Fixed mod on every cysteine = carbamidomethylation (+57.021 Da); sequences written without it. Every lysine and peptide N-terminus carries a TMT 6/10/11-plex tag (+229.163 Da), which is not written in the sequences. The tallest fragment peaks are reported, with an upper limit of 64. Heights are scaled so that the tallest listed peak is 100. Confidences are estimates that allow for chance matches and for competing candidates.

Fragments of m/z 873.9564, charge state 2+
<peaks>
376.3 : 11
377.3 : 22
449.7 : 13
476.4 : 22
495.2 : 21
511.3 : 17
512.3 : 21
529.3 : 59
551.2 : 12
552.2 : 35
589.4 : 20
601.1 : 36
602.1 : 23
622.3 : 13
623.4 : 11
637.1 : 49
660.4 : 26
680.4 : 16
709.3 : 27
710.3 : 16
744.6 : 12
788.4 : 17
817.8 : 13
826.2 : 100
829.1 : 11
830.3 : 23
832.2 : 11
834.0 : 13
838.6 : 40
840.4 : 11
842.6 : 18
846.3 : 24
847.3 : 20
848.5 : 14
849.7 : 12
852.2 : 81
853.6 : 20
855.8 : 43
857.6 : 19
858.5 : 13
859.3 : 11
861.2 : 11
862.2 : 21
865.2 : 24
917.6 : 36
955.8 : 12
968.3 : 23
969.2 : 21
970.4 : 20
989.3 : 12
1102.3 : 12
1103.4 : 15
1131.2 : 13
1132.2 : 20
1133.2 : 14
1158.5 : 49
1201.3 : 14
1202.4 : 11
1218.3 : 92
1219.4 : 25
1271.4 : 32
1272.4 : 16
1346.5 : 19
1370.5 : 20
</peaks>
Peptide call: FVLAQEWDQPER (99%)
Elemental formula: C77[13C]4H120N19[15N]O23 | Matched intensity: 27% | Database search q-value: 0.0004 | Precursor neutral mass: 1745.898 Da
Annotation: 377.3: b1, 476.4: b2, 511.3: y4-H2O, 512.3: y4-NH3, 529.3: y4, 589.4: b3, 660.4: b4, 788.4: b5, 830.3: y6, 865.2: prec-H2O++, 917.6: b6, 1158.5: y9, 1271.4: y10, 1272.4: y10 iso1, 1370.5: y11

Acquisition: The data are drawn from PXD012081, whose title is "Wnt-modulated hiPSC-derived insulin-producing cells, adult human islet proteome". Derived from Homo sapiens. The study tests whether modulating Wnt signalling (WNT3A, WNT4, WNT5A, WNT5B, WNT5A plus WNT5B, or the tankyrase inhibitor G007-LK) helps hiPSC-derived stage 7 insulin-producing cells mature toward adult human islets. Cells from three hiPSC lines at stages S6, S7 day 7, S7 day 14 and Wnt-modulated S7 cells, together with pooled adult human islets, were compared by TMT 11-plex global proteomics. Each LC-MS run is one basic-pH fraction of a multiplexed pool, so each run holds all conditions. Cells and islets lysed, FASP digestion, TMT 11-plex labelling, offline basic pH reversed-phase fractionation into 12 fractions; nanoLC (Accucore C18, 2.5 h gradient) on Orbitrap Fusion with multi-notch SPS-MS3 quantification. Experimental condition: run type: fraction series; material: hiPSC-derived pancreatic endocrine cells and adult pancreatic islets (mixed in TMT pool); extract: basic pH reversed-phase peptide fraction. Proteins were cut into peptides with trypsin. Recorded with CID fragmentation (instrument: Orbitrap Fusion). Fragment m/z values are accurate only to about 0.5.